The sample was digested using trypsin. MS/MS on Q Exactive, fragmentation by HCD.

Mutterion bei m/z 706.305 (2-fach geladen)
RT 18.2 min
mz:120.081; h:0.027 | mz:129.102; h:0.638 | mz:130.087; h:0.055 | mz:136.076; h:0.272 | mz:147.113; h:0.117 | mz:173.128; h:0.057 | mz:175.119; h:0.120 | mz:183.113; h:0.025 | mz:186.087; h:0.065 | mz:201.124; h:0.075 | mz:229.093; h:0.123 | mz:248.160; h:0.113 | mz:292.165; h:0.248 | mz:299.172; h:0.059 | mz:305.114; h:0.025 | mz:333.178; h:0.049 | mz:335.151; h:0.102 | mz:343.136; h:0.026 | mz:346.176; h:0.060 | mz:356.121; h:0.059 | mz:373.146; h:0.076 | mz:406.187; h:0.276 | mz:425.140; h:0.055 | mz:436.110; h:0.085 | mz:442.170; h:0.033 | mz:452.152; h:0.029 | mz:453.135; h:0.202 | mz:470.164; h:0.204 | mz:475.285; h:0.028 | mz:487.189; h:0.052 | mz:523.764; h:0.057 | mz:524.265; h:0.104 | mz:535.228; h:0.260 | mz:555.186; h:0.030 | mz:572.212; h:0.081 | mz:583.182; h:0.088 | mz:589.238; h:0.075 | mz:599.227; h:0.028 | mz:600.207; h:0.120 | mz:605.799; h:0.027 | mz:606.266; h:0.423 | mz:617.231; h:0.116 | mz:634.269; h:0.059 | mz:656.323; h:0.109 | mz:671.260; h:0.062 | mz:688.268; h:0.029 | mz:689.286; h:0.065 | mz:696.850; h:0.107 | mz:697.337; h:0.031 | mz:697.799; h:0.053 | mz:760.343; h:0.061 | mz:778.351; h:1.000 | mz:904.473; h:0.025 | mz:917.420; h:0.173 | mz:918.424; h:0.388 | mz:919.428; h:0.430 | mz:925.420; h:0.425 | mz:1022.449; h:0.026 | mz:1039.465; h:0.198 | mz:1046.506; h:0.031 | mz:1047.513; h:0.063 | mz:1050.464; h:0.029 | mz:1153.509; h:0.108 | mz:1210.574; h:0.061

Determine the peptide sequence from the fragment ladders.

The neutral mass is 1410.595 Da for the 2+ precursor at m/z 706.305.

y ladder from the C-terminus, baseline water + proton = 19.018:
y1 175.119: +156.101 = R
y2 335.151: +160.032 = C(+57.02)
y3 406.187: +71.036 = A
y4 535.228: +129.041 = E
y5 606.266: +71.038 = A
y7 778.351: +172.085 = a gap (could be A + T, in either order)
y8 925.420: +147.069 = F
y9 1039.465: +114.045 = N
y10 1153.509: +114.044 = N
Final y -> MH+: 258.09 = possibly E + E

b series | from N-terminus | start H+ (1.007):
b? 373.146: +372.139 = possibly W + W
b? 487.189: +114.043 = N

Putting the steps together: [258.09 Da]NNF[172.085 Da]AEAC(+57.02)R. This is not a full sequence.

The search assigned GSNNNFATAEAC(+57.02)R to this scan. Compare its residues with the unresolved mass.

Gap 258.09 -> GSN (258.096)
Gap 172.085 -> AT (172.085)
The whole peptide comes to 1410.595 Da, against 1410.595 measured.

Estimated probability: 99%
Annotation: y7 778.351, y8 925.420, y5 606.266, y3 406.187, y4 535.228, b5-17 470.164, y9 1039.465, int. NN 229.093, y1 175.119, b6-17 617.231, y10 1153.509, y2 335.151, b4 373.146, y5-17 589.238, y7-18 760.343, b4-17 356.121, precursor-17^2 697.799, b5 487.189, b7-17 688.268, immonium F 120.081, int. NNN 343.136